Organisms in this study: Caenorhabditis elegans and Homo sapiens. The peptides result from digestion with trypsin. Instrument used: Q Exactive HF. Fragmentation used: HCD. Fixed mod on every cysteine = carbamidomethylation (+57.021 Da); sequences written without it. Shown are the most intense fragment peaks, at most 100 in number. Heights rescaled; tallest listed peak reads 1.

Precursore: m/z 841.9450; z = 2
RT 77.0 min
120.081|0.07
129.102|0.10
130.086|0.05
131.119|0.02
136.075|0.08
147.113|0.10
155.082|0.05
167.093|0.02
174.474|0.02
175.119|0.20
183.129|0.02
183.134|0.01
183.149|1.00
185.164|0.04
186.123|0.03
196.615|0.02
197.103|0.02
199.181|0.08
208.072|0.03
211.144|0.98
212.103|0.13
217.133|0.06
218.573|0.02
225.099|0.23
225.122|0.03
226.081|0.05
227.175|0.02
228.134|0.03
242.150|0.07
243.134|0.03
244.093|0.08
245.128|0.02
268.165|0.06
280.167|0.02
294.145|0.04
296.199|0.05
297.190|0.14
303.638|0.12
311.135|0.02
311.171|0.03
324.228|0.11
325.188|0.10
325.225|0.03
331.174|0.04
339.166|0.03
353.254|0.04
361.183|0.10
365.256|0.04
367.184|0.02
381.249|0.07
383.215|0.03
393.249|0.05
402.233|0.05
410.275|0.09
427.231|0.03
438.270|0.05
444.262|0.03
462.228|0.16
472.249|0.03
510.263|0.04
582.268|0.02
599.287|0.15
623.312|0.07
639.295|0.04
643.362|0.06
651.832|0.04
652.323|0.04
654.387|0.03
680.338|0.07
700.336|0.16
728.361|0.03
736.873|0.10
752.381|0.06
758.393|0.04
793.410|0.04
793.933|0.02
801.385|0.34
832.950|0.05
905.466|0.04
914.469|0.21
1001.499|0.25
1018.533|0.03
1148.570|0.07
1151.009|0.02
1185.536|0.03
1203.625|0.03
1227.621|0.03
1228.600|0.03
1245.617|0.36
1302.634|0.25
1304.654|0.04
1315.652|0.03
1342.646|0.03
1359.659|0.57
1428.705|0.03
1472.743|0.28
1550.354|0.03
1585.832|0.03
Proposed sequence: PLLGGPFSLTTHTGER
How sure: firm, 99%
Modifications: none | Calculated mass: 1681.8788 Da | Matched intensity: 72% | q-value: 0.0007 | Protein: Protein SCO1 homolog, mitochondrial (SCO1, O75880) | Protein positions: 134-149 | Species: Homo sapiens | Order not shown by the fragments: G14-E15
Annotated peaks: 175.119 [y1+], 361.183 [y3+], 462.228 [y4+], 599.287 [y5+], 700.336 [y6+], 801.385 [y7+], 914.469 [y8+], 1001.499 [y9+], 1148.570 [y10+], 1245.617 [y11+], 623.312 [y11++], 1302.634 [y12+], 651.832 [y12++], 1359.659 [y13+], 680.338 [y13++], 1472.743 [y14+], 736.873 [y14++], 1585.832 [y15+], 793.410 [y15++], 211.144 [b2+], 324.228 [b3+], 381.249 [b4+], 438.270 [b5+], 582.268 [y5-NH3+], 1227.621 [y11-H2O+], 1228.600 [y11-NH3+], 1342.646 [y13-NH3+], 728.361 [y14-NH3++], 183.149 [a2+], 353.254 [a4+], 410.275 [a5+], 832.950 [prec-H2O++], 155.082 [int GP], 199.181 [int LL-CO], 212.103 [int GGP], 217.133 [int PF-CO], 227.175 [int LL], 228.134 [int LGG], 245.128 [int PF], 325.188 [int LGGP], 120.081 [immonium F]